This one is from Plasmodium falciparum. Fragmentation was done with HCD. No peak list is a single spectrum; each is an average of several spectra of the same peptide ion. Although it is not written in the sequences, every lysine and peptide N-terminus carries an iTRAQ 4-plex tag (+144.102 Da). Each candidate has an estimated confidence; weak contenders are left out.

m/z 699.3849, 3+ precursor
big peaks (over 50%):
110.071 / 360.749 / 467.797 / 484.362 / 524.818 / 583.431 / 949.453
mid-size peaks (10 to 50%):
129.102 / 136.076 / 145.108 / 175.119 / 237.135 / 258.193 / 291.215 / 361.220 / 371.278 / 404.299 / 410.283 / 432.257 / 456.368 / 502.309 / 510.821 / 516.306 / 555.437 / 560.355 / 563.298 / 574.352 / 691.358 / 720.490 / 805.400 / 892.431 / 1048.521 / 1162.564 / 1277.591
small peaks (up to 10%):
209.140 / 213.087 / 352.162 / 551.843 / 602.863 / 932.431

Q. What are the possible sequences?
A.
- ILIVHVDNVGSNQMASVR: confident

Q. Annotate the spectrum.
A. 110.071 immonium H, 145.108 whole tag, 175.119 y1, 209.140 int. VH-CO, 237.135 int. VH, 258.193 b1, 352.162 int. HVD, 360.749 b5^2+, 361.220 y3, 371.278 b2, 410.283 b6^2+, 432.257 y4, 456.368 a3, 467.797 b7^2+, 484.362 b3, 516.306 b8-NH3^2+, 524.818 b8^2+, 555.437 a4, 563.298 y5, 574.352 b9^2+, 583.431 b4, 602.863 b10^2+, 691.358 y6, 720.490 b5, 805.400 y7, 892.431 y8, 932.431 y9-NH3, 949.453 y9, 1048.521 y10, 1162.564 y11, 1277.591 y12

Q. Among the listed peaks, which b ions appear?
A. b1, b2, b3, b4, b5, b6, b7, b8, b9 and b10.

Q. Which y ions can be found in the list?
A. y1, y3, y4, y5, y6, y7, y8, y9, y10, y11 and y12.

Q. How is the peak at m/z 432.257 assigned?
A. The signal at m/z 432.257 is annotated y4: the last 4 residues (ASVR), charge 1+.